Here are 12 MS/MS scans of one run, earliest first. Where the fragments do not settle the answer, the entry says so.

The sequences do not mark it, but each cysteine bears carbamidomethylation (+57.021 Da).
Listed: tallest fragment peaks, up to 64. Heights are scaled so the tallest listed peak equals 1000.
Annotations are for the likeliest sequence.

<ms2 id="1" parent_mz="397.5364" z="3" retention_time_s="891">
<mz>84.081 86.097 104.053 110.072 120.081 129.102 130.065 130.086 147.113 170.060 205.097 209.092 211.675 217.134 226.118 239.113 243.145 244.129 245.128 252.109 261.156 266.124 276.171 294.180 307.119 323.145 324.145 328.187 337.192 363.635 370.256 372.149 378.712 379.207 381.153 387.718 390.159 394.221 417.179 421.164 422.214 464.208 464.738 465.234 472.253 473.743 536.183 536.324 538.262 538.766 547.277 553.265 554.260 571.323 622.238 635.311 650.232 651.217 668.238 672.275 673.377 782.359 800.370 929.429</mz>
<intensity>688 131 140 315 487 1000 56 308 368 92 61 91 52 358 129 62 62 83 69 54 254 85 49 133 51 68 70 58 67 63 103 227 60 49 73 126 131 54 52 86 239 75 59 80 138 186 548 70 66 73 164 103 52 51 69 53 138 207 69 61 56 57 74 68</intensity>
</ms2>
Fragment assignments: {"Imm-K-17": 84.081, "Imm-H": 110.072, "Imm-F": 120.081, "y1-18": 129.102, "y1-17": 130.086, "y1": 147.113, "a2": 217.134, "b2": 245.128, "y2-18": 276.171, "y2": 294.180, "y5(2+)": 337.192, "y6-18(2+)": 378.712, "y6-17(2+)": 379.207, "y6(2+)": 387.718, "b4": 417.179, "y8-18(2+)": 464.738, "y8-17(2+)": 465.234, "y8(2+)": 473.743, "y4": 536.324, "y9-18(2+)": 538.262, "y9-17(2+)": 538.766, "y9(2+)": 547.277, "y5": 673.377, "y8-17": 929.429}
Call: PFGN[Deamidated]THNKFK, probability 0.98
PTMs: deamidation on N4; Formula: C55H79N15O15; Calculated mass: 1189.5880 Da; Intensity explained: 54%; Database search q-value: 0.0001; From protein: Creatine kinase M-type (Ckm, P07310); Order not shown by the fragments: G3-N4, N7-K8

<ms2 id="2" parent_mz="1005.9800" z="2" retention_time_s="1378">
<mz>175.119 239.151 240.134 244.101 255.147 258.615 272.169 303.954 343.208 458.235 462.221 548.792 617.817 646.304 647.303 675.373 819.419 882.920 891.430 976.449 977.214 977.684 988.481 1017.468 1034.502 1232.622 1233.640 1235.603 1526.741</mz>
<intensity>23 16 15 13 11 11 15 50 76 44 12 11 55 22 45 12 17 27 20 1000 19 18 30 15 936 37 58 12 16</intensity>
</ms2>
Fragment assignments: no ion series assigned
Call: unknown

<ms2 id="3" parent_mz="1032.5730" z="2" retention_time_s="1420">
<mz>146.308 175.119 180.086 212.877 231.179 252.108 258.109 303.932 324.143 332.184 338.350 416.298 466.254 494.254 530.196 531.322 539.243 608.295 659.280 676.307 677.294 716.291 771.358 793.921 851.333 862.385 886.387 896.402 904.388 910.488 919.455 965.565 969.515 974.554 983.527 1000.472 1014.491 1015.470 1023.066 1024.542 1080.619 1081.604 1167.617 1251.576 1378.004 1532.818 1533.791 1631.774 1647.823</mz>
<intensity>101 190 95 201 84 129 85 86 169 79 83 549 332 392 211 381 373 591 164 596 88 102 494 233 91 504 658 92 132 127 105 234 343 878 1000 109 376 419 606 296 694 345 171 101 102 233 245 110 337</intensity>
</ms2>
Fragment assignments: {"y1": 175.119, "y3": 416.298, "y4": 531.322, "b15": 1647.823}
Call: AKQSDQVSFVSLIEDLKR selected as M+1, probability 0.40; something unlisted, probability 0.60

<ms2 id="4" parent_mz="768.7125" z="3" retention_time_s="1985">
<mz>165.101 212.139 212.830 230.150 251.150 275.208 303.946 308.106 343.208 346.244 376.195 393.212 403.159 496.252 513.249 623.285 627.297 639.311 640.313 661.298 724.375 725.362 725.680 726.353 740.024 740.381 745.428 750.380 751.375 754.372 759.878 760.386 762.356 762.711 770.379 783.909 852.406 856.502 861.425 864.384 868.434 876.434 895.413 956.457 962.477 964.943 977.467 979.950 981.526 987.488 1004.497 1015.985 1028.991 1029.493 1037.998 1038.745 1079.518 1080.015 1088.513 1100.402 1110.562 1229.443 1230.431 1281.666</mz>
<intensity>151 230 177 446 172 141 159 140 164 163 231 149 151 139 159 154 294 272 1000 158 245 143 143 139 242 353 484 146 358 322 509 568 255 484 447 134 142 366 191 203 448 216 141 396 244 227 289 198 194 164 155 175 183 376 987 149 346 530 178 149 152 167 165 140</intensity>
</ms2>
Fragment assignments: {"y4": 496.252, "y6": 724.375, "b7": 770.379, "y7": 861.425, "y8": 962.477}
Call: KGDRSPEPGQTWTHEVFSSR selected as M+3, probability 0.80; something unlisted, probability 0.20

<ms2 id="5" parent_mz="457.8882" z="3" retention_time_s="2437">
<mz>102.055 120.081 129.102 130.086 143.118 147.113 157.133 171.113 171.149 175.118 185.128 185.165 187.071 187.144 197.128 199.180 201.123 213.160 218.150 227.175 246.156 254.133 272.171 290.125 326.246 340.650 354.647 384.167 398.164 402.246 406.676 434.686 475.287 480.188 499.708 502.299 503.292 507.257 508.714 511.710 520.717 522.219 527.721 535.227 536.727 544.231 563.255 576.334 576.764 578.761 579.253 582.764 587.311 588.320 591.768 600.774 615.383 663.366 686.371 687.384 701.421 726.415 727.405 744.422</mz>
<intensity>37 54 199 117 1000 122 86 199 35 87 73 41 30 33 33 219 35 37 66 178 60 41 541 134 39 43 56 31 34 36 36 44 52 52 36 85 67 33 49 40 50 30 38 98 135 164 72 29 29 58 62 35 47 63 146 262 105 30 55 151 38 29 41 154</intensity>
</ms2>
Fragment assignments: no ion series assigned
Call: no peptide assigned

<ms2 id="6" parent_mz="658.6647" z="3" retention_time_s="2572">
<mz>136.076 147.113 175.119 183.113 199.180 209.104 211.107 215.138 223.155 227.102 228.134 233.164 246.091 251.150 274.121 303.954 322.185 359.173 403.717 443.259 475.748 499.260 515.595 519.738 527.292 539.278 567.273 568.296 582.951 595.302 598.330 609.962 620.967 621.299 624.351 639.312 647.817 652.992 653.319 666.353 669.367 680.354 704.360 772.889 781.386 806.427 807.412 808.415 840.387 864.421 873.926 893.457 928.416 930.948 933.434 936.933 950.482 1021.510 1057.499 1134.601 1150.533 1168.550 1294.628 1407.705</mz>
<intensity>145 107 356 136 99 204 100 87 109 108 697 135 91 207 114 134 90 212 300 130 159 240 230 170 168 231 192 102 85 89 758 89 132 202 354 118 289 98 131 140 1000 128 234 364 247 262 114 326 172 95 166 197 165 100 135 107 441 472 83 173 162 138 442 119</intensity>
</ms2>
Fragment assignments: {"y1": 175.119, "internal-AH": 209.104, "b2-17": 211.107, "internal-HL-28": 223.155, "b2": 228.134, "internal-NM": 246.091, "internal-HL": 251.150, "internal-LC": 274.121, "internal-AHL": 322.185, "b3": 359.173, "y8(2+)": 403.717, "y10(2+)": 475.748, "y5": 499.260, "a5": 539.278, "b5": 567.273, "y17(3+)": 582.951, "y6": 598.330, "y18(3+)": 620.967, "y18(3+) M+1": 621.299, "y13-17(2+)": 639.312, "y13(2+)": 647.817, "precursor-17(3+)": 652.992, "b12(2+)": 653.319, "y7": 669.367, "b6": 680.354, "y14(2+)": 704.360, "y15(2+)": 772.889, "y8": 806.427, "y16(2+)": 808.415, "b7": 840.387, "y17(2+)": 873.926, "y9": 893.457, "y18(2+)": 930.948, "y10": 950.482, "y11": 1021.510, "y12": 1134.601, "b11-18": 1150.533, "b11": 1168.550, "y13": 1294.628, "y14": 1407.705}
Call: INMAHLCIAGSHAVN[Ammonia-loss]GVAR, probability 0.70; something unlisted, probability 0.30

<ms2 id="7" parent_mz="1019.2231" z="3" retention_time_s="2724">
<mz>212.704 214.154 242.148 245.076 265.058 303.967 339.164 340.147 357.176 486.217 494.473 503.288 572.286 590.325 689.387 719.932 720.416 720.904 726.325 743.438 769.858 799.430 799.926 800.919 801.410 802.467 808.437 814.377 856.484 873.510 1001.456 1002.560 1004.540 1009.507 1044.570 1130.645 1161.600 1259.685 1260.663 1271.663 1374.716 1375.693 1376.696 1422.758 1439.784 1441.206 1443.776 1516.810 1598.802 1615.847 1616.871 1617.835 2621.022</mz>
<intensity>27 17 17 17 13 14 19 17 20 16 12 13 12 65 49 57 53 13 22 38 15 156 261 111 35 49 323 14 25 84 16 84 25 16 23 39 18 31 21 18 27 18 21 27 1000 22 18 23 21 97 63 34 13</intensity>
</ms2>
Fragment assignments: no ion series assigned
Call: unidentified

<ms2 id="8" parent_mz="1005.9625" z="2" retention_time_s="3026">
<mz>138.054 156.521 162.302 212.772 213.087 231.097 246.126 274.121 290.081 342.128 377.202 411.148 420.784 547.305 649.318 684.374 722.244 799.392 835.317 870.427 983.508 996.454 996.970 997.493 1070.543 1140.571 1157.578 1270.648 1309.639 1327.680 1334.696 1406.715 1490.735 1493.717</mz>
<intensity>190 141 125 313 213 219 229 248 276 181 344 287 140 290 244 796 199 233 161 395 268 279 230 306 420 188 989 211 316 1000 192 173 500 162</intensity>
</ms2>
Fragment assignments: {"b2-18": 213.087, "b2": 231.097, "internal-EC": 290.081, "b3-18": 342.128, "y3": 377.202, "y5": 547.305, "y6": 684.374, "b6-18": 722.244, "y7": 799.392, "b7-18": 835.317, "y8": 870.427, "y9": 983.508, "precursor-18(2+)": 996.454, "y10": 1070.543, "y11": 1157.578, "y12": 1270.648, "y13": 1327.680, "y14": 1490.735}
Call: ETECYGLSSLADHGITEK selected as M+1, probability 0.99
PTMs: only the fixed ones; Formula: C84H132N22O33S; Calculated mass: 2008.9048 Da; Intensity explained: 67%; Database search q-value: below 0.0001; From protein: Protein phosphatase 1 regulatory subunit 3A (Ppp1r3a, Q99MR9); Order not shown by the fragments: E1-T2, E3-C4, G14-I15, T16-K18

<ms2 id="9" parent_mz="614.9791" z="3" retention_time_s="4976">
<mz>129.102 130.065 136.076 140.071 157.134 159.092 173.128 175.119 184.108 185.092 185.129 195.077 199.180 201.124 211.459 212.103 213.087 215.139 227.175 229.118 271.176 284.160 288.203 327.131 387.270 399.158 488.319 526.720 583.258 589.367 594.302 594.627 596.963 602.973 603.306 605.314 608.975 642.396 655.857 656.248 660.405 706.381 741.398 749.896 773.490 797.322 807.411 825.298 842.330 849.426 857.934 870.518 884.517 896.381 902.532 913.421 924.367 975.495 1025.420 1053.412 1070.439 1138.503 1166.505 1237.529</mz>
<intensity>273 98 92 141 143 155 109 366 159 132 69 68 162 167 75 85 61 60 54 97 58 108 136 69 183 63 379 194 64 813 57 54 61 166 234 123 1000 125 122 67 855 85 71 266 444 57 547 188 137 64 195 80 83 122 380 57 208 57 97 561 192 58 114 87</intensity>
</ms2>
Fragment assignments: no ion series assigned
Call: unassigned

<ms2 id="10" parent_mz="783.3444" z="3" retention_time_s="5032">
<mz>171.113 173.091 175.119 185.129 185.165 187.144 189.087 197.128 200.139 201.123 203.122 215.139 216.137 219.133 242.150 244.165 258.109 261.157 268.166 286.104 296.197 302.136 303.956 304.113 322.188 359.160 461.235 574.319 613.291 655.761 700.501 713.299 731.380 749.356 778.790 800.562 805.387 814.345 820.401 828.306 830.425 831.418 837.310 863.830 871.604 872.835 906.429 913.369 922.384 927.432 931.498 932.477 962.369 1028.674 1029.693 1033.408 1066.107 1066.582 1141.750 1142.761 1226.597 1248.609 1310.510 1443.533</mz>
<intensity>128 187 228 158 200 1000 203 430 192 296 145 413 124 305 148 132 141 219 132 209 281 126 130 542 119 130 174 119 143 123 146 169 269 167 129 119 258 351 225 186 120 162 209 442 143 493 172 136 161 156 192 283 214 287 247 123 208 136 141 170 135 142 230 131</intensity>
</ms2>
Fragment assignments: {"b2": 189.087, "y2-18": 201.123, "y2": 219.133, "b3-18": 286.104, "internal-TEA": 302.136, "b3": 304.113, "b15-18(2+)": 828.306, "b15(2+)": 837.310, "b16-18(2+)": 863.830, "b16(2+)": 872.835, "b17-18(2+)": 913.369, "b13": 1443.533}
Call: TSDMGGYATCHDFTEAVITALS selected as M+1, probability 0.90
PTMs: only the fixed ones; Formula: C99H151N25O37S2; Calculated mass: 2346.0144 Da; Intensity explained: 24%; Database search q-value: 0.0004; From protein: Isocitrate dehydrogenase [NAD] subunit, mitochondrial (Idh3b, A0A668KL51); Order not shown by the fragments: T1-S2, M4-F13, T14-E15, V17-A20, L21-S22

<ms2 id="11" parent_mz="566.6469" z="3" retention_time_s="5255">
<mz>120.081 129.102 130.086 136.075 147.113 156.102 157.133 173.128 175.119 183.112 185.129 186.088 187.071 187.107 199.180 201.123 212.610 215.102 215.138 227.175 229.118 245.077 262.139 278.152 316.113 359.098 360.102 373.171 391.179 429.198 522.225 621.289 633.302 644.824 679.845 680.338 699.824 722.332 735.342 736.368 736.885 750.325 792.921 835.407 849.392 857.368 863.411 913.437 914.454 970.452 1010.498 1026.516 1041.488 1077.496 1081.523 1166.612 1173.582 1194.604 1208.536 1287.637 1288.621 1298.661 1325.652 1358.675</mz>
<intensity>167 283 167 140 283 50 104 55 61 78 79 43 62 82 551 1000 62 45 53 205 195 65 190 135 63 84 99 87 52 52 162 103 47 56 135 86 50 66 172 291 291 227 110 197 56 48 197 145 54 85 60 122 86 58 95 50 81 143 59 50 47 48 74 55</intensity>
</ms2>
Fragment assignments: {"Imm-F": 120.081, "y1-18": 129.102, "y1-17": 130.086, "y1": 147.113, "a2": 199.180, "b2": 227.175, "y2": 278.152, "y12(2+)": 679.845, "y14(2+)": 792.921, "y8": 913.437, "y9": 1026.516, "y10": 1173.582, "y11": 1287.637, "y12": 1358.675}
Call: ILLANFLAQTEALMK + a sodium ion in place of a proton (+21.982 Da) (site open), probability 0.90

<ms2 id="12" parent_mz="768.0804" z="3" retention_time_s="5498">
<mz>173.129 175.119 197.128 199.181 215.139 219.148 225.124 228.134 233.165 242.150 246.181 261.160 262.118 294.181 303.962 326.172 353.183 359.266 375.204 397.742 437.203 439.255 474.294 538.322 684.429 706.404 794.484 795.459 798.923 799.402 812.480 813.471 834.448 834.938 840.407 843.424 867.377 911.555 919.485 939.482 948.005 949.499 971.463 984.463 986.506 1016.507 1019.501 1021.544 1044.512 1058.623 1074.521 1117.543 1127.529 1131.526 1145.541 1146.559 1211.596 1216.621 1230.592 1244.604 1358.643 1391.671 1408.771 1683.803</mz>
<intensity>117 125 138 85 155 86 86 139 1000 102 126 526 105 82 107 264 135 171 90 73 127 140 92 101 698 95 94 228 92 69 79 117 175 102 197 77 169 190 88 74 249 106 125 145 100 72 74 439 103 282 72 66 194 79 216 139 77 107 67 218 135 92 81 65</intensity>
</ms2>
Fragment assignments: no ion series assigned
Call: none found

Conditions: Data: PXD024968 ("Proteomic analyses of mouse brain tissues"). This sample is of Mus musculus origin. Enzyme used for proteolysis: trypsin. Which instrument and fragmentation? Q Exactive HF and HCD.